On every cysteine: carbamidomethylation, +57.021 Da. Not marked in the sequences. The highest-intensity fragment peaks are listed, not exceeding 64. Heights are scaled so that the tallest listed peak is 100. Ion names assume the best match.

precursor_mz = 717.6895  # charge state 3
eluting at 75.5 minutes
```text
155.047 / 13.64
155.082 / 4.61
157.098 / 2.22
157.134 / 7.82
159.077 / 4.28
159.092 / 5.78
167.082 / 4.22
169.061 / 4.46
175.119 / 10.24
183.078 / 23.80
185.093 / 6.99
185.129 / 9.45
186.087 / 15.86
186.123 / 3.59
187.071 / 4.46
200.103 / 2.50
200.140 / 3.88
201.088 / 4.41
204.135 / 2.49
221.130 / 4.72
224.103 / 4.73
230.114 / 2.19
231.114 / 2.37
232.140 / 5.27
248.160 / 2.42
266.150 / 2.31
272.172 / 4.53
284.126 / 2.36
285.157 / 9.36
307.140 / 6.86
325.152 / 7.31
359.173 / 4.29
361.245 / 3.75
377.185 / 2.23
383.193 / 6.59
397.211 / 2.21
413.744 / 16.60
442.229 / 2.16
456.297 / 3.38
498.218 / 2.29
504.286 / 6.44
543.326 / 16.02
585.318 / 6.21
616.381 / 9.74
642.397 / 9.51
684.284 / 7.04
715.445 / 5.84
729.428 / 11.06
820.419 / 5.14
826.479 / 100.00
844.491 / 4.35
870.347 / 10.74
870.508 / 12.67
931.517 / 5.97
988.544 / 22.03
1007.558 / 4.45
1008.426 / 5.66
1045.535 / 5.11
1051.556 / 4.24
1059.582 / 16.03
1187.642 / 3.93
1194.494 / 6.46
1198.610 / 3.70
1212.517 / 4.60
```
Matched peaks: 175.119 is y1, 272.172 is y2, 456.297 is y4, 543.326 is y5, 642.397 is y6, 729.428 is y7, 826.479 is y8, 413.744 is y8^2+, 187.071 is b2, 284.126 is b3, 397.211 is b4, 684.284 is b7, 870.347 is b9, 1212.517 is b13, 169.061 is b2-18, 1194.494 is b13-18, 159.077 is a2, 155.082 is int(PG), 157.098 is int(PS-28), 157.134 is int(AI-28), 167.082 is int(PS-18), 185.093 is int(PS), 185.129 is int(AI), 383.193 is int(PLGD), 442.229 is int(PSVSA), 498.218 is int(PLGDD)
Best hit: GEPLGDDDAPGSTIPSVSAIPR
Posterior probability: 99%
Precursor mass error: -1.1 ppm; Intensity explained: 51%; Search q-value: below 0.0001; Species: Paracoccus denitrificans; Observed mass: 2150.047 Da; Order taken from the database: G1-E2, G5-D7, D8-A9, P10-T13, A19-I20

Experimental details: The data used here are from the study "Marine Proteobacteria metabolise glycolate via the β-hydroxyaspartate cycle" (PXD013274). The material is from Paracoccus denitrificans PD1222. The study asks how marine Proteobacteria assimilate glyoxylate derived from glycolate, and proposes the β-hydroxyaspartate cycle. The proteome of Paracoccus denitrificans grown on glycolate was compared with growth on succinate, with four replicate cultures per carbon source. Experimental condition: strain: PD1222; material: cells; time: mid-exponential phase; extract: SDS lysate, tryptic peptides (SP3). enzyme=trypsin. The spectra were recorded on Q Exactive.